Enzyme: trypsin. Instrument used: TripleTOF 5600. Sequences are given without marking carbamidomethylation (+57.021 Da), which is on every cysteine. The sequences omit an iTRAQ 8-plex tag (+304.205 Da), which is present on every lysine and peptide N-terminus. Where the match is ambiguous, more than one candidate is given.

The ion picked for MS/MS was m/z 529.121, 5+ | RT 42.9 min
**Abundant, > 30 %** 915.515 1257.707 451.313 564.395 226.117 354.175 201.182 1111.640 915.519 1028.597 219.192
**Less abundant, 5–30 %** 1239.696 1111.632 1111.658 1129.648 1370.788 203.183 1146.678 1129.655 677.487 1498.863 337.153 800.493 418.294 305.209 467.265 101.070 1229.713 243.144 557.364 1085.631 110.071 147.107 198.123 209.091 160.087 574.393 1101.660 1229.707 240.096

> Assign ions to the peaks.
{"101.070": "imm Q", "198.123": "internal-QP-CO", "226.117": "internal-QP", "305.209": "cleaved tag", "354.175": "internal-QPQ", "418.294": "b1+", "451.313": "y1+", "557.364": "b2-NH3+", "564.395": "y2+", "574.393": "b2+", "677.487": "y3+", "800.493": "b4+", "915.519": "b5+", "1028.597": "b6+", "1101.660": "a7+", "1111.640": "b7-H2O+", "1129.655": "b7+", "1229.713": "a8+", "1239.696": "b8-H2O+", "1257.707": "b8+", "1370.788": "b9+", "1498.863": "b10+"}

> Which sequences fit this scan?
* LRPEDITQIQPQQLLLK, probability 99%

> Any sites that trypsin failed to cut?
Missed sites: 0.

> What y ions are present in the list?
y1, y2 and y3.